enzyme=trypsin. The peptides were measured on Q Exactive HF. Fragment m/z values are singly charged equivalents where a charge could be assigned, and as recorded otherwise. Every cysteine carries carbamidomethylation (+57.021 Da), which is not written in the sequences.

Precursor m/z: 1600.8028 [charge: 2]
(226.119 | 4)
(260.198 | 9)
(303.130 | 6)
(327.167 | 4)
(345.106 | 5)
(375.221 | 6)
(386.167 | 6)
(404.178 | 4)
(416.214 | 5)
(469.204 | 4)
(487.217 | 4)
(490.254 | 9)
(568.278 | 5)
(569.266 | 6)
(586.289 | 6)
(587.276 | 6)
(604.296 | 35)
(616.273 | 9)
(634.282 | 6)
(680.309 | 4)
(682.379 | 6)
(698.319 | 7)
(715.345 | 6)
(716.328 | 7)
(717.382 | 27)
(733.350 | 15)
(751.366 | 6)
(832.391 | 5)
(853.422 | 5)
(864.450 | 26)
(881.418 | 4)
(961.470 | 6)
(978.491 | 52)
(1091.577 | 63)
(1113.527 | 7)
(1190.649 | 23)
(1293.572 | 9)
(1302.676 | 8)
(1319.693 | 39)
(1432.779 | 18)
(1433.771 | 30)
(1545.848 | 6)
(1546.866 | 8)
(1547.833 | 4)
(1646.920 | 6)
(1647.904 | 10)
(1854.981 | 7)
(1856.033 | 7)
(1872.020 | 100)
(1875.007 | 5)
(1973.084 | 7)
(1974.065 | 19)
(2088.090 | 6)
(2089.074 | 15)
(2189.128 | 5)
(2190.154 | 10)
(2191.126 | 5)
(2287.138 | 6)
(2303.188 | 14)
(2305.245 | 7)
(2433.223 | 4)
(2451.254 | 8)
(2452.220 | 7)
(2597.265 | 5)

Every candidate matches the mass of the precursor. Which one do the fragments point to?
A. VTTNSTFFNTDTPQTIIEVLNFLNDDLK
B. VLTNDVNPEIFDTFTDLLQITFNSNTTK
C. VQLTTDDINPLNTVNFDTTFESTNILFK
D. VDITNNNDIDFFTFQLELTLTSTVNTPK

A fits best. Matches (b and y ions) = 21 for A, 0 for B, 0 for C and 0 for D.

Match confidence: 99%
Peak annotations:
1872.020 → y16
1091.577 → y9
978.491 → y8
1319.693 → y11
604.296 → b6
1433.771 → y12 13C
717.382 → y6
864.450 → y7
1190.649 → y10
1432.779 → y12
733.350 → b7-H2O
2303.188 → y20
490.254 → y4
260.198 → y2
1302.676 → y11-NH3
1854.981 → y16-NH3
1973.084 → y17
1113.527 → b10
587.276 → b6-NH3
375.221 → y3
1545.848 → y13
303.130 → internal TNS
1646.920 → y14
751.366 → b7
2088.090 → y18
961.470 → y8-NH3
682.379 → internal PQTIIE
586.289 → b6-H2O
2189.128 → y19
416.214 → b4
345.106 → internal NDD
404.178 → internal TTNS
2433.223 → y21-NH3
226.119 → internal PQ
327.167 → internal TPQ
881.418 → b8-NH3